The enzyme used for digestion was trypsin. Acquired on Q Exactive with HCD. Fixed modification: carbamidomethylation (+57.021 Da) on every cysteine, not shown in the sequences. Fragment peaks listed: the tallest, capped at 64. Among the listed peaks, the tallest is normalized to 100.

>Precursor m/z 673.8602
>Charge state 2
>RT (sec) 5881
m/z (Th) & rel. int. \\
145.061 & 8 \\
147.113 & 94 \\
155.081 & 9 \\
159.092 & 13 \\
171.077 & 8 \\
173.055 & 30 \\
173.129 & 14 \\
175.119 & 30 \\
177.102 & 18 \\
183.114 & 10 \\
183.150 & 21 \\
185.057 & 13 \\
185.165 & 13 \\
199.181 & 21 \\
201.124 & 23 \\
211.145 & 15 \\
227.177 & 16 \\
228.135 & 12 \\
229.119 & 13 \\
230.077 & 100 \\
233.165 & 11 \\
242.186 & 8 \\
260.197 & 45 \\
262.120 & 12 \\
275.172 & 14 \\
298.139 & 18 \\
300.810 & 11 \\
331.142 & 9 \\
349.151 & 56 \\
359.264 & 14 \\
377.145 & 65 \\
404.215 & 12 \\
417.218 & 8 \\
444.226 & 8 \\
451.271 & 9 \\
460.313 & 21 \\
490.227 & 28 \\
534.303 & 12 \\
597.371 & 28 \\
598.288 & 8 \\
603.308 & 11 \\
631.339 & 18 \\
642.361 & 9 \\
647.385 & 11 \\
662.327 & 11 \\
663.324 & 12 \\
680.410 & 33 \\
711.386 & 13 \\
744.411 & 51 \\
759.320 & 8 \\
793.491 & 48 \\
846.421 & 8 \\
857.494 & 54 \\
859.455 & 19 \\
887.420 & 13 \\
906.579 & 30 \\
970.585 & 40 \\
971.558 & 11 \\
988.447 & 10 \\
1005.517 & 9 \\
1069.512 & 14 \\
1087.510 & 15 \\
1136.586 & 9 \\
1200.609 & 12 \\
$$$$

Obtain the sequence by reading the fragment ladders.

With m/z 673.8602 and charge 2+, the precursor has a neutral mass of 1345.706 Da.

Stepping through the y ions from the C-terminus, beginning from water plus a proton (19.018):
y1 147.113: +128.095 = K
y2 260.197: +113.084 = L/I
y3 359.264: +99.067 = V
y4 460.313: +101.049 = T
y5 597.371: +137.058 = H
y6 744.411: +147.040 = M(+15.99)
y7 857.494: +113.083 = L/I
y8 970.585: +113.091 = L/I
MH+ minus the last y ion: 376.13 = an unassigned stretch

With a proton (1.007) as the starting point, the b ladder from the N-terminus reads:
b2 173.055: +172.048 = a gap that fits D + G (order open)
b3 230.077: +57.022 = G
b4 377.145: +147.068 = F
b5 490.227: +113.082 = L/I
b6 603.308: +113.081 = L/I
b8 887.420: +284.112 = a gap that fits F + H, or H + M(+15.99) (order open)
b? 1200.609: +313.189 = an unassigned stretch
Spacing between the final b ion and MH+ minus water: 128.09 = K

Reading, N- to C-terminus: (172.048 Da)GFLLM(ox)HTVLK (unresolved stretches are given as masses). Leu and Ile weigh the same, so both are written L.

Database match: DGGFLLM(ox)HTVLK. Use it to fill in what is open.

Gap 172.048 -> DG (172.048)
The whole peptide comes to 1345.706 Da, against 1345.706 measured.

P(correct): 99%
Ion assignments:
b3	230.077
y1	147.113
b4	377.145
a4	349.151
y7	857.494
y6	744.411
y7-CH4SO	793.491
y2	260.197
y8	970.585
y6-CH4SO	680.410
b2	173.055
y8-CH4SO	906.579
b5	490.227
y5	597.371
int TV	201.124
int LL-CO	199.181
y4	460.313
int LL	227.177
b10	1087.510
b10-H2O	1069.512
y3	359.264
int TV-CO	173.129
b8	887.420
b11	1200.609
int GGF	262.120
b6	603.308
b9	988.447
int TV-H2O	183.114
a2	145.061
y2-H2O	242.186